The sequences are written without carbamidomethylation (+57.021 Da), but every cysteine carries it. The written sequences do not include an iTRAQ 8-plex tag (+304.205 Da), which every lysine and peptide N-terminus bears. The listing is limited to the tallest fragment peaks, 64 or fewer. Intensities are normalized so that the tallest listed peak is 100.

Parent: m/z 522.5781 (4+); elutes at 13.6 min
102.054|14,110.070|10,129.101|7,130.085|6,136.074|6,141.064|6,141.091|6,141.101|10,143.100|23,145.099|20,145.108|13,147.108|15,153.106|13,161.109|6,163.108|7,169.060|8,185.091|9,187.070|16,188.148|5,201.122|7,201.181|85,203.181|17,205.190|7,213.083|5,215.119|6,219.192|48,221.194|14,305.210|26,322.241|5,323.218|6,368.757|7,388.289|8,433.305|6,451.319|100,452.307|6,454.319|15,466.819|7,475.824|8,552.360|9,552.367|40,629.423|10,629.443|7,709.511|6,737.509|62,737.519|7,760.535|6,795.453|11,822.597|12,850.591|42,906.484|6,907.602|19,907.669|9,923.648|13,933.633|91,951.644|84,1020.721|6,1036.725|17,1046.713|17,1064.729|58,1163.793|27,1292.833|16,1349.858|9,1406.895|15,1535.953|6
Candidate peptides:
#1 KLTIVEGGETK	very strong, 99%
Modified residues: only the fixed ones
Calculated monoisotopic mass: 2086.2766 Da
Matched intensity: 58%
Backbone bonds with an ion: 10 of 10
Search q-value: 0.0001
From protein: Bet v I/Major latex protein domain-containing protein (Ahy_A01g001027, A0A445ELU7)
Location: 54-64
Protein's organism: Arachis hypogaea
Interpreted peaks:
102.054 E immonium
169.060 int. EG-H2O
187.070 int. EG
305.210 whole tag
433.305 y(1)-H2O+
451.319 y(1)+
552.367 y(2)+
709.511 a(1)+
737.509 b(1)+
795.453 y(5)+
822.597 a(2)+
850.591 b(2)+
906.484 y(6)-H2O+
923.648 a(3)+
933.633 b(3)-H2O+
951.644 b(3)+
1046.713 b(4)-H2O+
1064.729 b(4)+
1163.793 b(5)+
1292.833 b(6)+
1349.858 b(7)+
1406.895 b(8)+
1535.953 b(9)+

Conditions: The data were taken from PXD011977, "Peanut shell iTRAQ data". The sample was obtained from Arachis hypogaea. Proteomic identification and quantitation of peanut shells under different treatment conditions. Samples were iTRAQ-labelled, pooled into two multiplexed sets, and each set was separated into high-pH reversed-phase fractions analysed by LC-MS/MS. Sample details: run type: fraction series; material: shell; extract: high-pH reversed-phase peptide fraction; itraq channels: mixed treatment conditions. Digestion protease: trypsin. The instrument was TripleTOF 5600.